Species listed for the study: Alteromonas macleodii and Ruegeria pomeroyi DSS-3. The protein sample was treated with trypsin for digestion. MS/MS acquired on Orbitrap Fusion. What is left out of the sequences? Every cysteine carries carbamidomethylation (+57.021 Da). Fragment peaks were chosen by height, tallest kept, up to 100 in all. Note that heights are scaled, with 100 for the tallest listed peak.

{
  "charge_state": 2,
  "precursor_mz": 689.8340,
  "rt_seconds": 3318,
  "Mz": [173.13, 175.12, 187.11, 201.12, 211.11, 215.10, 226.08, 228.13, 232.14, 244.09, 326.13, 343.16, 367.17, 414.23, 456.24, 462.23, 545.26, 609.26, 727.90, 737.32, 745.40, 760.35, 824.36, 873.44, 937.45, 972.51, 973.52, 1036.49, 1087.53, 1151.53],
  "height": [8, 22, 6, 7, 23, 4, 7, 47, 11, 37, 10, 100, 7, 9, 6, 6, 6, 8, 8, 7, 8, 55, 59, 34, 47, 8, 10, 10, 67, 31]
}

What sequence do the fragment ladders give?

The precursor ion (m/z 689.8340, charge 2+) has a neutral mass of 1377.653 Da.

The y-ion series, read from the C-terminus, with a start of 19.018 (water plus a proton):
y1 175.12: +156.10 = R
y2 232.14: +57.02 = G
y4 462.23: +230.09 = a gap, perhaps E + T, or M + V
y5 609.26: +147.03 = M(+15.99)
y6 737.32: +128.06 = Q
y7 824.36: +87.04 = S
y8 937.45: +113.09 = L/I
y10 1151.53: +214.08 = a gap, perhaps D + V
Intact peptide (MH+) less the final y ion: 227.13 = a gap, perhaps A + R, or L/I + N, or Q + V

b series, read from the N-terminus, beginning at a proton (1.007):
b2 228.13: +227.12 = a gap, perhaps A + R, or L/I + N, or Q + V
b3 343.16: +115.03 = D

Across the two ladders, b 343.16 to the complement of y 937.45: 99.06 = V

Sequence with mass gaps: [gap 227.12]DVLSQM(ox)[gap 230.09]GR. Read L as L or I.

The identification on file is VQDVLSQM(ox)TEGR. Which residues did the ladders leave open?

The gap of 227.12 is VQ, calculated 227.127.
The gap of 230.09 is TE, calculated 230.090.
Whole peptide: calculated 1377.656 Da, measured 1377.653.

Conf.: 0.99
Interpreted peaks:
- y1, 175.12
- y2, 232.14
- y4, 462.23
- y5, 609.26
- y6, 737.32
- y7, 824.36
- y8, 937.45
- y9, 1036.49
- y10, 1151.53
- b2, 228.13
- b3, 343.16
- y5-64, 545.26
- y7-64, 760.35
- y8-64, 873.44
- y9-64, 972.51
- y10-64, 1087.53
- b2-17, 211.11
- b3-17, 326.13
- LS-28 internal, 173.13
- DV-28 internal, 187.11
- LS internal, 201.12
- DV internal, 215.10
- QD internal, 244.09
- QDVL internal, 456.24